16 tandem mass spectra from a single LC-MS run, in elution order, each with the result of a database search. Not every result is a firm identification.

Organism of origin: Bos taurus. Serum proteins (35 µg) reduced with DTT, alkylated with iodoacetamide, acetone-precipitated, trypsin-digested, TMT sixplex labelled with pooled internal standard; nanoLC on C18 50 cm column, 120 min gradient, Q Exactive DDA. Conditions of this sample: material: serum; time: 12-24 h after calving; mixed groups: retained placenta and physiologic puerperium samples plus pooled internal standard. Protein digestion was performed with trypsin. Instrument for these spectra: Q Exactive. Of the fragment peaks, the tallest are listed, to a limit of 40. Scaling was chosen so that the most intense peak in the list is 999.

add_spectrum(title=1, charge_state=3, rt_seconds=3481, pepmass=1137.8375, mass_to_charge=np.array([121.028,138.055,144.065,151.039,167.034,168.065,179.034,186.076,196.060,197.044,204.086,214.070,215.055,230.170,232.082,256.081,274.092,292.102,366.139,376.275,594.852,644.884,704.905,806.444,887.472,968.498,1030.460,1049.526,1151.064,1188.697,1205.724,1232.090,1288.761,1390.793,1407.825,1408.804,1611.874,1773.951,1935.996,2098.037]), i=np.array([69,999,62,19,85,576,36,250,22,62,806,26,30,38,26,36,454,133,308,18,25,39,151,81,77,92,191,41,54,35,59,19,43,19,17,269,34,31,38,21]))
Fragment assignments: nothing assigned
Match: no confident match

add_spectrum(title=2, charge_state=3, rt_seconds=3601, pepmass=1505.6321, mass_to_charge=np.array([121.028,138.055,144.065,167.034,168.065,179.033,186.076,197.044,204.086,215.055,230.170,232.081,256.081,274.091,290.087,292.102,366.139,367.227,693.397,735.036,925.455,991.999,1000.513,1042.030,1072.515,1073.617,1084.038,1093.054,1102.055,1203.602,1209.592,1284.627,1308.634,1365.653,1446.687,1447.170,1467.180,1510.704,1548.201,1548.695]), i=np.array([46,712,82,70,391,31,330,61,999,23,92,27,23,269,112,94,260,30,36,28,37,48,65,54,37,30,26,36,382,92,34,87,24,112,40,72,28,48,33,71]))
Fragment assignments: 138.055 is oxonium HexNAc fragment, 144.065 is oxonium HexNAc fragment, 168.065 is oxonium HexNAc-2H2O, 186.076 is oxonium HexNAc-H2O, 204.086 is oxonium HexNAc, 230.170 is tag ion, 366.139 is oxonium HexHexNAc, 367.227 is b1, 735.036 is Y1^3, 925.455 is b6, 1000.513 is Y0^2, 1072.515 is b7, 1102.055 is Y1^2, 1203.602 is Y2^2, 1209.592 is b8, 1284.627 is Y3^2, 1308.634 is b9, 1365.653 is Y4^2, 1446.687 is Y5^2, 1510.704 is b11
Match: [TMT6plex]-HTEQAEFHVSDNK[TMT6plex] carrying about 2515 Da of N-glycan of unsettled composition - probable

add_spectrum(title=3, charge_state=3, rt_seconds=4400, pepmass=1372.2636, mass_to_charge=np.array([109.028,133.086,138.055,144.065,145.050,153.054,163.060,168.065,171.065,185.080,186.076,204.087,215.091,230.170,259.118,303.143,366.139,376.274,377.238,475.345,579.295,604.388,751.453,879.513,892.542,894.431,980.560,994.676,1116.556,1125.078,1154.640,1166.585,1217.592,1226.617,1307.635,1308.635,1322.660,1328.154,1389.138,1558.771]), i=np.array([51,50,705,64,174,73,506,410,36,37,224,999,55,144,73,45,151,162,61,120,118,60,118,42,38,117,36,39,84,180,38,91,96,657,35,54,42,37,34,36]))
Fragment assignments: 138.055 is oxonium HexNAc fragment, 144.065 is oxonium HexNAc fragment, 168.065 is oxonium HexNAc-2H2O, 186.076 is oxonium HexNAc-H2O, 204.087 is oxonium HexNAc, 230.170 is tag ion, 366.139 is oxonium HexHexNAc, 376.274 is y1, 377.238 is b1, 475.345 is y2, 579.295 is b3, 604.388 is y3, 751.453 is y4, 879.513 is y5, 894.431 is b6, 980.560 is y6, 1125.078 is Y0^2, 1154.640 is y8, 1226.617 is Y1^2, 1328.154 is Y2^2
Match: [TMT6plex]-FSDSLDSN[Glycan:HexNAc2Hex9]SSTQFEVK[TMT6plex] selected as M+1 - probable
Molecular formula: C162[13C]8H271N23[15N]2O90
Matched intensity: 73%

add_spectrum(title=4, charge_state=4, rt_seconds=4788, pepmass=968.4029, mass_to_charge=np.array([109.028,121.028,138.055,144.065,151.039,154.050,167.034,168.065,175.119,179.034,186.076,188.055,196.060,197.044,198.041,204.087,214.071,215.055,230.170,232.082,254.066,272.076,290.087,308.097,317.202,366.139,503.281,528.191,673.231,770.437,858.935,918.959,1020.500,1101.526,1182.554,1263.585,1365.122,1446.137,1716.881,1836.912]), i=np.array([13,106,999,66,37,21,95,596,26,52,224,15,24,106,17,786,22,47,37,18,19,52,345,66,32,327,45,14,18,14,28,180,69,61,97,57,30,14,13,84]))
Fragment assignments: 138.055 is oxonium HexNAc fragment, 144.065 is oxonium HexNAc fragment, 168.065 is oxonium HexNAc-2H2O, 175.119 is y1, 186.076 is oxonium HexNAc-H2O, 204.087 is oxonium HexNAc, 230.170 is tag ion, 290.087 is oxonium NeuGc-H2O, 308.097 is oxonium NeuGc, 317.202 is b1, 366.139 is oxonium HexHexNAc, 503.281 is b2, 528.191 is oxonium Hex2HexNAc, 770.437 is b5, 918.959 is Y1^2, 1020.500 is Y2^2, 1101.526 is b8, 1182.554 is Y4^2, 1263.585 is Y5^2, 1836.912 is Y1
Match: [TMT6plex]-SWPAVGN[Glycan:HexNAc4Hex5NeuGc2]C[Carbamidomethyl]SSAIR - probable
Molecular formula: C151[13C]4H249N26[15N]O84S
Precursor mass error: -1.1 ppm
Matched intensity: 85%
Species: Bos taurus

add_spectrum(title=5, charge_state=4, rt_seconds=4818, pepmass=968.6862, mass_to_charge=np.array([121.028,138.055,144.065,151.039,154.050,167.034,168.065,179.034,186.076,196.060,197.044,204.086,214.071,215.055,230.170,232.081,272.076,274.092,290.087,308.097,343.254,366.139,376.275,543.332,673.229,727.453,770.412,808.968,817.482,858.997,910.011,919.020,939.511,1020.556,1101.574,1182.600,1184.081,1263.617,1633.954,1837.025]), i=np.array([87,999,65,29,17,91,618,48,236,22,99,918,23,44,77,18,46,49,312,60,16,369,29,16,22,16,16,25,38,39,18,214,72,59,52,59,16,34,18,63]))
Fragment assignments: 138.055 is oxonium HexNAc fragment, 144.065 is oxonium HexNAc fragment, 168.065 is oxonium HexNAc-2H2O, 186.076 is oxonium HexNAc-H2O, 204.086 is oxonium HexNAc, 230.170 is tag ion, 274.092 is oxonium NeuAc-H2O, 343.254 is b1, 366.139 is oxonium HexHexNAc, 376.275 is y1, 543.332 is b3, 727.453 is b5, 817.482 is Y0^2, 919.020 is Y1^2, 1020.556 is Y2^2, 1101.574 is Y3^2, 1182.600 is Y4^2, 1263.617 is Y5^2, 1633.954 is Y0, 1837.025 is Y1
Match: [TMT6plex]-LAEALTTSQNK[TMT6plex] carrying about 2238 Da of N-glycan of unsettled composition - probable

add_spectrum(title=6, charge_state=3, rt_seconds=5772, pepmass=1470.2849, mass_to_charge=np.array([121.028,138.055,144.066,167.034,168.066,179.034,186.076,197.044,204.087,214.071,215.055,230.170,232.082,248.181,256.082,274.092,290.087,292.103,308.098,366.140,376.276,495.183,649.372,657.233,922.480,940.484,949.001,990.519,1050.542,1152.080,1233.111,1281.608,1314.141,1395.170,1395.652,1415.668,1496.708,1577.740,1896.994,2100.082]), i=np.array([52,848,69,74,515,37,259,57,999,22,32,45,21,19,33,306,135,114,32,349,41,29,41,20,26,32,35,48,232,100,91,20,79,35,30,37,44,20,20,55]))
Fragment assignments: 138.055 is oxonium HexNAc fragment, 144.066 is oxonium HexNAc fragment, 168.066 is oxonium HexNAc-2H2O, 186.076 is oxonium HexNAc-H2O, 204.087 is oxonium HexNAc, 230.170 is tag ion, 274.092 is oxonium NeuAc-H2O, 290.087 is oxonium NeuGc-H2O, 292.103 is oxonium NeuAc, 308.098 is oxonium NeuGc, 366.140 is oxonium HexHexNAc, 376.276 is y1, 649.372 is y4, 657.233 is oxonium HexHexNAcNeuAc, 922.480 is y6, 949.001 is Y0^2, 1050.542 is Y1^2, 1152.080 is Y2^2, 1233.111 is Y3^2, 1314.141 is Y4^2, 1395.170 is Y5^2, 1896.994 is Y0, 2100.082 is Y1
Match: [TMT6plex]-N[Glycan:HexNAc4Hex5NeuAc2NeuGc1]SSLC[Carbamidomethyl]ALC[Carbamidomethyl]IGSEK[TMT6plex] - probable
Molecular formula: C168[13C]8H292N26[15N]2O96S2
Precursor mass error: -3.4 ppm
Matched intensity: 88%
Species: Bos taurus

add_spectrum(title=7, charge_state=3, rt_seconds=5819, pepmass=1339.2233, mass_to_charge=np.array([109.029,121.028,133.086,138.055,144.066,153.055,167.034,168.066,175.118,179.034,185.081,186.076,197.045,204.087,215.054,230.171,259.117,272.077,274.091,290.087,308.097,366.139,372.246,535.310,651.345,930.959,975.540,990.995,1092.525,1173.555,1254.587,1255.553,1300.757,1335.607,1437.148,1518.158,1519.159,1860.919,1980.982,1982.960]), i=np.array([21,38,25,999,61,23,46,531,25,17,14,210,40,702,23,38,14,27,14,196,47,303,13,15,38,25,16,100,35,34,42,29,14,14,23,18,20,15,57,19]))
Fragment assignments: 138.055 is oxonium HexNAc fragment, 144.066 is oxonium HexNAc fragment, 168.066 is oxonium HexNAc-2H2O, 175.118 is y1, 186.076 is oxonium HexNAc-H2O, 204.087 is oxonium HexNAc, 230.171 is tag ion, 290.087 is oxonium NeuGc-H2O, 308.097 is oxonium NeuGc, 366.139 is oxonium HexHexNAc, 372.246 is b2, 535.310 is b3, 651.345 is y5, 990.995 is Y1^2, 1092.525 is Y2^2, 1173.555 is Y3^2, 1254.587 is Y4^2, 1335.607 is Y5^2, 1980.982 is Y1
Match: [TMT6plex]-AAYYN[Glycan:HexNAc4Hex5NeuGc2]LSDEISFR selected as M+1 - probable
Molecular formula: C162[13C]4H257N24[15N]O88
Matched intensity: 88%

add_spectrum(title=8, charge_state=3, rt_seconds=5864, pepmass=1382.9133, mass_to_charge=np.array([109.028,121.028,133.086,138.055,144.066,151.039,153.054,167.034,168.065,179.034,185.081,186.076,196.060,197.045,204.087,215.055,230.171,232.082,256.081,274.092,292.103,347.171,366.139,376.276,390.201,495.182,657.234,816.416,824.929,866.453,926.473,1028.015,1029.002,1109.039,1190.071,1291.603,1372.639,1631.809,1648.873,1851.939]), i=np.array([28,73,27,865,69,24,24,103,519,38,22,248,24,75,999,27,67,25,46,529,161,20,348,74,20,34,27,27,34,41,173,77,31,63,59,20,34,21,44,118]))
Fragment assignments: 138.055 is oxonium HexNAc fragment, 144.066 is oxonium HexNAc fragment, 168.065 is oxonium HexNAc-2H2O, 186.076 is oxonium HexNAc-H2O, 204.087 is oxonium HexNAc, 230.171 is tag ion, 274.092 is oxonium NeuAc-H2O, 292.103 is oxonium NeuAc, 366.139 is oxonium HexHexNAc, 376.276 is y1, 390.201 is b1, 657.234 is oxonium HexHexNAcNeuAc, 824.929 is Y0^2, 866.453 is y5-17, 926.473 is Y1^2, 1028.015 is Y2^2, 1109.039 is Y3^2, 1190.071 is Y4^2, 1648.873 is Y0, 1851.939 is Y1
Match: [TMT6plex]-C[Carbamidomethyl]VYN[Glycan:HexNAc4Hex5NeuAc3]C[Carbamidomethyl]SFIK[TMT6plex] selected as M+2 - probable
Molecular formula: C163[13C]8H272N22[15N]2O88S2
Matched intensity: 86%

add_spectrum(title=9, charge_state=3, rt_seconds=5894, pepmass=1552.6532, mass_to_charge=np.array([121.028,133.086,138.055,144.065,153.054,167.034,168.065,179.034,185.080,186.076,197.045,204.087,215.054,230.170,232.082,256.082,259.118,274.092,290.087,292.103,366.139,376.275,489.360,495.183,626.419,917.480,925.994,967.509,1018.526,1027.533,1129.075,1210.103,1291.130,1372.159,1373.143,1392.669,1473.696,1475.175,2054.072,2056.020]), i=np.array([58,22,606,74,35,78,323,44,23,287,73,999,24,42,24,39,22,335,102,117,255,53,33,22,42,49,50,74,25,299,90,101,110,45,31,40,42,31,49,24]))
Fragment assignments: 138.055 is oxonium HexNAc fragment, 144.065 is oxonium HexNAc fragment, 168.065 is oxonium HexNAc-2H2O, 186.076 is oxonium HexNAc-H2O, 204.087 is oxonium HexNAc, 230.170 is tag ion, 290.087 is oxonium NeuGc-H2O, 366.139 is oxonium HexHexNAc, 376.275 is y1, 489.360 is y2, 626.419 is y3, 925.994 is Y0^2, 1027.533 is Y1^2, 1129.075 is Y2^2, 1210.103 is Y3^2, 1291.130 is Y4^2, 1372.159 is Y5^2, 2054.072 is Y1
Match: [TMT6plex]-NENFNFTEHLK[TMT6plex] plus an N-glycan near 2805 Da; its composition is open - probable

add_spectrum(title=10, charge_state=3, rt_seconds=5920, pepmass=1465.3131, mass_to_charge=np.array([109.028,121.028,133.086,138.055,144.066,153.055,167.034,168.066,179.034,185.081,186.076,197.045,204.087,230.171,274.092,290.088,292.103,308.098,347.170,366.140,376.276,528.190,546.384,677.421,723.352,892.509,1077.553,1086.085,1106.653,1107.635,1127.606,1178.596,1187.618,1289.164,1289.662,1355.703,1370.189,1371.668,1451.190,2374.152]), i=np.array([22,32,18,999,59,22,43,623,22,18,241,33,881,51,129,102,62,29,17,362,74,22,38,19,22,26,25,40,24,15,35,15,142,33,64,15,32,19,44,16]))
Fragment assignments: 138.055 is oxonium HexNAc fragment, 144.066 is oxonium HexNAc fragment, 168.066 is oxonium HexNAc-2H2O, 186.076 is oxonium HexNAc-H2O, 204.087 is oxonium HexNAc, 230.171 is tag ion, 274.092 is oxonium NeuAc-H2O, 290.088 is oxonium NeuGc-H2O, 292.103 is oxonium NeuAc, 308.098 is oxonium NeuGc, 366.140 is oxonium HexHexNAc, 376.276 is y1, 528.190 is oxonium Hex2HexNAc, 546.384 is y3, 677.421 is y4, 723.352 is b4, 892.509 is y6, 1086.085 is Y0^2, 1106.653 is y8, 1187.618 is Y1^2, 1289.164 is Y2^2, 1289.662 is Y2^2 isotope, 1370.189 is Y3^2, 1451.190 is Y4^2
Match: [TMT6plex]-SNYELN[Glycan:HexNAc4Hex5NeuAc1NeuGc1]DTLSQMGIK[TMT6plex] selected as M+2 - probable
Molecular formula: C172[13C]8H293N27[15N]2O93S
Matched intensity: 92%

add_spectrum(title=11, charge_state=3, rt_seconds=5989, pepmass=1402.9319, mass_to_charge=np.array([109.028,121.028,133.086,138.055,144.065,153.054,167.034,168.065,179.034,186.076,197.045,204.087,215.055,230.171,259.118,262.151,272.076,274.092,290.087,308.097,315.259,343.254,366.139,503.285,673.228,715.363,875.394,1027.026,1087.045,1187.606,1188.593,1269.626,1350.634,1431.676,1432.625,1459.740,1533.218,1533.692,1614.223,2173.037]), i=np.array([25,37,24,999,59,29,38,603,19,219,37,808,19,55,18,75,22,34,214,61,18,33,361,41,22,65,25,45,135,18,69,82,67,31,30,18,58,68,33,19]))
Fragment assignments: 138.055 is oxonium HexNAc fragment, 144.065 is oxonium HexNAc fragment, 168.065 is oxonium HexNAc-2H2O, 186.076 is oxonium HexNAc-H2O, 204.087 is oxonium HexNAc, 230.171 is tag ion, 262.151 is y2, 290.087 is oxonium NeuGc-H2O, 308.097 is oxonium NeuGc, 315.259 is a1, 343.254 is b1, 366.139 is oxonium HexHexNAc, 503.285 is b2, 715.363 is b4, 875.394 is b5, 1087.045 is Y1^2, 1188.593 is Y2^2, 1350.634 is Y4^2, 1431.676 is Y5^2
Match: [TMT6plex]-LC[Carbamidomethyl]PDC[Carbamidomethyl]PLLAPLNDSR, glycosylated (about 2237 Da of glycan, composition uncertain) - probable

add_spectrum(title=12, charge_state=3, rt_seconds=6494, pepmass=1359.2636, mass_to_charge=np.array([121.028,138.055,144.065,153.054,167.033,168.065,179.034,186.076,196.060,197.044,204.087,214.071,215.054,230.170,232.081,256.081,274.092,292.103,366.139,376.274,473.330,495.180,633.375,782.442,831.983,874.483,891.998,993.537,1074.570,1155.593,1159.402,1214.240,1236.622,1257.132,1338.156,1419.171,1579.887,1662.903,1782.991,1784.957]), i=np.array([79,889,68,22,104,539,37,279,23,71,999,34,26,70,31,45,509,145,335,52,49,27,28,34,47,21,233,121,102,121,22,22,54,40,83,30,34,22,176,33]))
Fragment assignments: 138.055 is oxonium HexNAc fragment, 144.065 is oxonium HexNAc fragment, 168.065 is oxonium HexNAc-2H2O, 186.076 is oxonium HexNAc-H2O, 204.087 is oxonium HexNAc, 230.170 is tag ion, 274.092 is oxonium NeuAc-H2O, 292.103 is oxonium NeuAc, 366.139 is oxonium HexHexNAc, 376.274 is y1, 633.375 is y3, 891.998 is Y1^2, 993.537 is Y2^2, 1074.570 is Y3^2, 1155.593 is Y4^2, 1236.622 is Y5^2, 1579.887 is Y0, 1782.991 is Y1
Match: [TMT6plex]-FN[Glycan:HexNAc4Hex5NeuAc3]LTEIQEK[TMT6plex] - probable
Molecular formula: C161[13C]8H273N21[15N]2O90
Precursor mass error: -0.3 ppm
Matched intensity: 84%

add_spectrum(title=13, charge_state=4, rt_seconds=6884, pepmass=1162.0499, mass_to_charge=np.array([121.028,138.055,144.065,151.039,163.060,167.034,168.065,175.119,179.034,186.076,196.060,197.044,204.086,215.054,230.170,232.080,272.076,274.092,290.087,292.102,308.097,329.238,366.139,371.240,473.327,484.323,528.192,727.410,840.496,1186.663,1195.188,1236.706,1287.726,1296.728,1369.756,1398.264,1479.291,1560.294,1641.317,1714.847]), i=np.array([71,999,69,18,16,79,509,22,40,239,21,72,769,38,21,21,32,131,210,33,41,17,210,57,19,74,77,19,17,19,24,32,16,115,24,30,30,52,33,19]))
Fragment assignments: 138.055 is oxonium HexNAc fragment, 144.065 is oxonium HexNAc fragment, 168.065 is oxonium HexNAc-2H2O, 175.119 is y1, 186.076 is oxonium HexNAc-H2O, 204.086 is oxonium HexNAc, 230.170 is tag ion, 290.087 is oxonium NeuGc-H2O, 308.097 is oxonium NeuGc, 329.238 is b1, 366.139 is oxonium HexHexNAc, 371.240 is y3, 484.323 is y4, 528.192 is oxonium Hex2HexNAc, 727.410 is y6, 840.496 is y7, 1195.188 is Y0^2, 1296.728 is Y1^2, 1398.264 is Y2^2, 1479.291 is Y3^2
Match: [TMT6plex]-VTNETLTLTFTVLQDIPVR carrying about 2254 Da of N-glycan of unsettled composition, taking the precursor as the M+2 isotope peak - probable

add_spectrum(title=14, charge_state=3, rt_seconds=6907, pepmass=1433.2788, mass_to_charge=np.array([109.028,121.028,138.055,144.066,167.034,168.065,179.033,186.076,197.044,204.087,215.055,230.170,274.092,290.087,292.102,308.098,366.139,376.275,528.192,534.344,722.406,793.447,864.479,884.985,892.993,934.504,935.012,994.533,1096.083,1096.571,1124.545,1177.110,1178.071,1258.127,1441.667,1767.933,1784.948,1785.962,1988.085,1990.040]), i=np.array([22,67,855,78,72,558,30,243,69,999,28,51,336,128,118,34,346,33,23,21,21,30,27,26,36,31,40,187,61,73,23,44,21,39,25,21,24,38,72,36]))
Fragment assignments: 138.055 is oxonium HexNAc fragment, 144.066 is oxonium HexNAc fragment, 168.065 is oxonium HexNAc-2H2O, 186.076 is oxonium HexNAc-H2O, 204.087 is oxonium HexNAc, 230.170 is tag ion, 274.092 is oxonium NeuAc-H2O, 290.087 is oxonium NeuGc-H2O, 292.102 is oxonium NeuAc, 308.098 is oxonium NeuGc, 366.139 is oxonium HexHexNAc, 376.275 is y1, 528.192 is oxonium Hex2HexNAc, 534.344 is y3, 722.406 is b4, 793.447 is b5, 864.479 is b6, 892.993 is Y0^2, 994.533 is Y1^2, 1258.127 is Y4^2
Match: [TMT6plex]-TFMLAASWN[Glycan:HexNAc4Hex5NeuAc2NeuGc1]GTK[TMT6plex] selected as M+1 - probable
Molecular formula: C171[13C]8H284N24[15N]2O91S
Matched intensity: 84%

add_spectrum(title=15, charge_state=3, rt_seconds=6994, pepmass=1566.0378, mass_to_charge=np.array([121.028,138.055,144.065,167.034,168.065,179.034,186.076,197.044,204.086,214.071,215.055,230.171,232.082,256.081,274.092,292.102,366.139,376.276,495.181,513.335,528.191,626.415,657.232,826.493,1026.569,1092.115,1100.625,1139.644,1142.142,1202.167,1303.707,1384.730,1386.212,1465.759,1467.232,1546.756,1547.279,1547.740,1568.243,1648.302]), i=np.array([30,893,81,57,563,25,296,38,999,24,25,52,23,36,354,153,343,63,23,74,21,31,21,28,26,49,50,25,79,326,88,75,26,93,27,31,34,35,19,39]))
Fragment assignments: 138.055 is oxonium HexNAc fragment, 144.065 is oxonium HexNAc fragment, 168.065 is oxonium HexNAc-2H2O, 186.076 is oxonium HexNAc-H2O, 204.086 is oxonium HexNAc, 230.171 is tag ion, 274.092 is oxonium NeuAc-H2O, 292.102 is oxonium NeuAc, 366.139 is oxonium HexHexNAc, 376.276 is y1, 513.335 is y2, 528.191 is oxonium Hex2HexNAc, 626.415 is y3, 657.232 is oxonium HexHexNAcNeuAc, 826.493 is y5, 1026.569 is y7, 1100.625 is Y0^2, 1139.644 is y8, 1202.167 is Y1^2, 1303.707 is Y2^2, 1384.730 is Y3^2, 1465.759 is Y4^2, 1546.756 is Y5^2
Match: [TMT6plex]-GLGFN[Glycan:HexNAc4Hex5NeuAc3]LTELAEAEIHK[TMT6plex] - probable
Molecular formula: C189[13C]8H317N29[15N]2O98
Precursor mass error: -1.4 ppm
Matched intensity: 89%
Species: Bos taurus

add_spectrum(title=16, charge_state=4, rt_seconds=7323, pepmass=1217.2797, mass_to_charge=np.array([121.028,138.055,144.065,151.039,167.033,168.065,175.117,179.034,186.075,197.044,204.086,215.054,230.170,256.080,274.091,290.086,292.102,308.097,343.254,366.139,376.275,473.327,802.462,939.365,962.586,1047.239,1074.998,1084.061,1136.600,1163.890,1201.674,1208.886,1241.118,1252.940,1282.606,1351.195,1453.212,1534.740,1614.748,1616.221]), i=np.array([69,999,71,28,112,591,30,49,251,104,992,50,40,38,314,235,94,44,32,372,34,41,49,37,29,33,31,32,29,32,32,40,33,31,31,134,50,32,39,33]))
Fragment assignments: nothing assigned
Match: unassigned